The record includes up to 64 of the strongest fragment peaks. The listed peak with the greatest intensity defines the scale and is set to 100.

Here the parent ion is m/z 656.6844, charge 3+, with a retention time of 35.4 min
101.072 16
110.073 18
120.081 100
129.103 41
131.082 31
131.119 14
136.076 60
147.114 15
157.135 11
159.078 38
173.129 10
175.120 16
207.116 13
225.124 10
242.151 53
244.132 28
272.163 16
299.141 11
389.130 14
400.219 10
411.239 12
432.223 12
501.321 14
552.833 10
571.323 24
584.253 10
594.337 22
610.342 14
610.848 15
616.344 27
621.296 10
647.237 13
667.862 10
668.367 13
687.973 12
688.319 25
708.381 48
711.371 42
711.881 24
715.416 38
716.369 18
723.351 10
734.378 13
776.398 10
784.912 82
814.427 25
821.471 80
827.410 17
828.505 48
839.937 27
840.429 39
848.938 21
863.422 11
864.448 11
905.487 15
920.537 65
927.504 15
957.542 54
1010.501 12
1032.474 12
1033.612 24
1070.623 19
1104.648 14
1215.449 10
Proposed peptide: SALQFSDDALVLNGFSKR
Match probability: 99%
Not ruled out: none in contention
Modifications: none | Calculated monoisotopic mass: 1967.0112 Da | Intensity explained: 55% | Bond coverage: 13 of 17 | Precursor neutral mass: 1967.031 Da
Annotated peaks: 175.120 = y1 +R, 594.337 = y5, 708.381 = y6 +N, 821.471 = y7 +L, 411.239 = y7^2, 920.537 = y8 +V, 1033.612 = y9 +L, 1104.648 = y10 +A, 552.833 = y10^2, 610.342 = y11^2 +D, 667.862 = y12^2 +D, 711.371 = y13^2 +S, 784.912 = y14^2 +F, 848.938 = y15^2 +Q, 905.487 = y16^2 +L, 159.078 = b2 +SA, 272.163 = b3 +L, 400.219 = b4 +Q, 776.398 = y14-NH3^2, 839.937 = y15-H2O^2, 840.429 = y15-NH3^2, 131.082 = a2, 242.151 = LQ internal, 389.130 = SDDA internal, 432.223 = LNGF internal, 101.072 = imm. Q, 120.081 = imm. F, 610.848 = y11^2 isotope, 668.367 = y12^2 isotope
Another precursor seems to contribute: SGVLELVDAGVVR [z=2] - 244.132 = b3, 501.321 = y5, 616.344 = y6, 715.416 = y7, 957.542 = y9, 1070.623 = y10

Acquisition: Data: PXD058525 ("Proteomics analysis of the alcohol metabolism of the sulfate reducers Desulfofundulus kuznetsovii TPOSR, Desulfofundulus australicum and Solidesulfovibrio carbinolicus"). The sample: material: cells; genotype: wild type; treatment: electron donor: methanol; dose: 20 mM; medium: sulfate basal medium with cobalt and vitamin B12; time: mid-exponential phase. The peptides result from digestion with trypsin. The instrument was Orbitrap Exploris 480, and the fragmentation method was HCD.